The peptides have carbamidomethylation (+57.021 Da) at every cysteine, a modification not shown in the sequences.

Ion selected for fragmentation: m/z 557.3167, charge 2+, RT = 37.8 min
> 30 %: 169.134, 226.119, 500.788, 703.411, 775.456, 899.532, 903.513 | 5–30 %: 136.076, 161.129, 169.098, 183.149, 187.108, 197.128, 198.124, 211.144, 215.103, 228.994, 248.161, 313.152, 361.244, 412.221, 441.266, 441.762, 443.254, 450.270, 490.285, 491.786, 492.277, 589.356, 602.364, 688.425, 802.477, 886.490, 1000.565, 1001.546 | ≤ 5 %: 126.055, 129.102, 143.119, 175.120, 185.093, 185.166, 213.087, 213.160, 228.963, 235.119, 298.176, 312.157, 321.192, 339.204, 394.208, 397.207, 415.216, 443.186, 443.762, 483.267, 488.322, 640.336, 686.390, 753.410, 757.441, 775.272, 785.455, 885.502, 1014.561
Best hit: VDPVTNTLVR (confident, 99%)
Mods: none; Formula: C48H84N14O16; Calculated mass: 1112.6190 Da; Precursor mass error: -0.1 ppm; Neutral mass: 1112.619 Da
Marked peaks: 703.411 y6, 899.532 y8, 450.270 y8^2+, 802.477 y7, 602.364 y5, 441.266 y8-H2O^2+, 187.108 a2, 215.103 b2, 412.221 int. PVTN, 441.762 y8-NH3^2+, 312.157 b3, 175.120 y1, 1014.561 y9, 488.322 y4, 298.176 int. PVT, 686.390 y6-NH3, 785.455 y7-NH3

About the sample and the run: The sample: organism: Metallosphaera javensis; material: whole cells; treatment: none (host monoculture). Cleaved with trypsin. The mass spectrometer used was Orbitrap Exploris 480, with HCD as the fragmentation method.